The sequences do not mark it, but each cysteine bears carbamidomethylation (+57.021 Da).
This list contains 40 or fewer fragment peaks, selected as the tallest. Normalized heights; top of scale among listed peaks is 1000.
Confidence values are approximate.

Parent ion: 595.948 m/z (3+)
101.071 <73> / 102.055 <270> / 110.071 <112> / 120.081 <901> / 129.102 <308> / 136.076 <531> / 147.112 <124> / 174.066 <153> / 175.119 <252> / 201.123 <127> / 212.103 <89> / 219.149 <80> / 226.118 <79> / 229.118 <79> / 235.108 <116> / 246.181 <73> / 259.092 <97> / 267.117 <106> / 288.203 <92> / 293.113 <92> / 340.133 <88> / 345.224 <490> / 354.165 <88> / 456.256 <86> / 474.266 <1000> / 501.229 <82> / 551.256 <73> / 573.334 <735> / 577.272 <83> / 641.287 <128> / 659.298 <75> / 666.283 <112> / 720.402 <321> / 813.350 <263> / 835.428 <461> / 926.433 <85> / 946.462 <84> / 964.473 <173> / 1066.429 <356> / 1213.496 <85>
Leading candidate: N(deam)KEQGTYEDFVEGLR (tentative, 55%); alternatively NKEQ(deam)GTYEDFVEGLR (tentative, 40%)
Source protein: Myosin light chain 4 (MYL4, P12829); Location: 126-140; Taxon: Homo sapiens; Observed mass: 1784.822 Da
Identified fragments under the best match:
175.12: y1
288.20: y2
345.22: y3
474.27: y4
573.33: y5
720.40: y6
835.43: y7
964.47: y8
501.23: b4
659.30: b6
1066.43: b9
1213.50: b10
456.26: y4-H2O
946.46: y8-H2O
226.12: b2-H2O
641.29: b6-H2O
201.12: int VE-CO
229.12: int VE
293.11: int YE
101.07: imm Q
102.06: imm E
120.08: imm F
136.08: imm Y

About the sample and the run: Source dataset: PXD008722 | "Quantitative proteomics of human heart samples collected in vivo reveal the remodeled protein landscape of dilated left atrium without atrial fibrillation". Sample origin: Homo sapiens. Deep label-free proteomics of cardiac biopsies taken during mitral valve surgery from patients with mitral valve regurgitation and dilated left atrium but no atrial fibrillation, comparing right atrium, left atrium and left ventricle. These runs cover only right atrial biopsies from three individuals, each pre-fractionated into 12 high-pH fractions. Sample details: material: right atrium biopsy; clinical group: mitral valve regurgitation; fraction: 10. The protease here was trypsin. Fragment spectra were generated by HCD and measured on Q Exactive.